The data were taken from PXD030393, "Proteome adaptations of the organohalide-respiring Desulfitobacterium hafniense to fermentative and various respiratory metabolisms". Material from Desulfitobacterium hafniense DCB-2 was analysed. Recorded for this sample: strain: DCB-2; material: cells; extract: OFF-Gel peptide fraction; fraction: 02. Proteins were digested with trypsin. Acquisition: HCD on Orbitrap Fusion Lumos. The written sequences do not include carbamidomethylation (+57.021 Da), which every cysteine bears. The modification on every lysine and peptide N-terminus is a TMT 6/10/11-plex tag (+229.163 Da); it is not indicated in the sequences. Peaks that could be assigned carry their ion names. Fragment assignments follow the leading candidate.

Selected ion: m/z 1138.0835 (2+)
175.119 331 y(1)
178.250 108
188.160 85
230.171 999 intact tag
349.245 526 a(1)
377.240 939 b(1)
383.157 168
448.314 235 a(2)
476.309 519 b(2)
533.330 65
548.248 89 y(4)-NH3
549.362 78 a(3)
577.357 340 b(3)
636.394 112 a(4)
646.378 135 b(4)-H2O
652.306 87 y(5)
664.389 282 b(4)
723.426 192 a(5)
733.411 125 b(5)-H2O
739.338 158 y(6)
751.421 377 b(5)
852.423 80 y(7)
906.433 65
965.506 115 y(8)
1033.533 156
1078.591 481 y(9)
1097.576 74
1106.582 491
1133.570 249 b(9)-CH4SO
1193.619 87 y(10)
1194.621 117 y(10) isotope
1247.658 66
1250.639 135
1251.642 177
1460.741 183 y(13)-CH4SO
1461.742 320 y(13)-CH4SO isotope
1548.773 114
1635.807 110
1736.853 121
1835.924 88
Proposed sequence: FVTSSPSM(+15.99)DILISSNFER
Confidence: high
Next best: FVTSSP(+15.99)SMDILISSNFER (very low)
PTMs: oxidation on M8; Chemical formula: C97[13C]4H160N23[15N]O33S; Calculated mass: 2274.1405 Da; Mass error: +5.3 ppm; Intensity explained: 78%; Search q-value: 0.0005; Protein match: Threonine synthase (Dhaf_3053, B8G015); Species: Desulfitobacterium hafniense; Observed mass: 2274.152 Da; Stretches of unproven order: P6-M8, S14-E17